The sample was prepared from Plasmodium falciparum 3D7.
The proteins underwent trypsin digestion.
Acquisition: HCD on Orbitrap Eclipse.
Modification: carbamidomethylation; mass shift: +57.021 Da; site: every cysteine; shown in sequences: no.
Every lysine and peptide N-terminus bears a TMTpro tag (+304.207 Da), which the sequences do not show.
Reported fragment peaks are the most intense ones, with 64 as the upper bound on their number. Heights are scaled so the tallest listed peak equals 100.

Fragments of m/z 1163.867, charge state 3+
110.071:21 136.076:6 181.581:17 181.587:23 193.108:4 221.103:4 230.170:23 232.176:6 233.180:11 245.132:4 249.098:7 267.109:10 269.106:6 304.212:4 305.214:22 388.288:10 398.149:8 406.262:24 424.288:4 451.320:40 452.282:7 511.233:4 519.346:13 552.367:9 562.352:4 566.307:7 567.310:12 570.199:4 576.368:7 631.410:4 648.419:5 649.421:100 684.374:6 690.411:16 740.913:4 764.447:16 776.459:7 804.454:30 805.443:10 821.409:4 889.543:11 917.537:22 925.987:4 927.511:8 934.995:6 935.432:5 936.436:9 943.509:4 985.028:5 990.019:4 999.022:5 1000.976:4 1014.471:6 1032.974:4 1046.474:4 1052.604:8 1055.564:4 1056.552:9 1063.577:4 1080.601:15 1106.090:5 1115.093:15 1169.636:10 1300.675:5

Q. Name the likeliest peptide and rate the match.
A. TLGNNLYM[+15.9949]NNES[+79.9663]GDEHMLEYDPTK
Probability correct: 0.95
Other candidates: none

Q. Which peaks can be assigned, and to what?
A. y3 = 649.42, y1 = 451.32, b5 = 804.45, b1 = 406.26, whole tag = 305.21, b6 = 917.54, Imm-H = 110.07, y4 = 764.45, b4 = 690.41, b7 = 1080.60, b2 = 519.35, a6 = 889.54, y7 = 1169.64, EH internal = 267.11, y6 = 1056.55, y2 = 552.37, a7 = 1052.60, y5 = 927.51, EHM internal = 398.15, EH-H2O internal = 249.10, a5 = 776.46, b3 = 576.37, Imm-Y = 136.08, HM internal = 269.11, y8 = 1300.68, EHML internal = 511.23, ML internal = 245.13, y3-H2O = 631.41, b16-H3PO4²⁺ = 1046.47, b7-NH3 = 1063.58

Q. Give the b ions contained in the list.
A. b1, b2, b3, b4, b5, b6 and b7.

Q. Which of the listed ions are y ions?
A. y1, y2, y3, y4, y5, y6, y7 and y8.

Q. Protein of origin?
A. Uncharacterized protein (PF3D7_1352400, A0A5K1K907), residues 940 to 963.

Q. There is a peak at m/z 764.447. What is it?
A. The peak at m/z 764.447 belongs to y4, i.e. the last 4 residues (DPTK), charge 1+.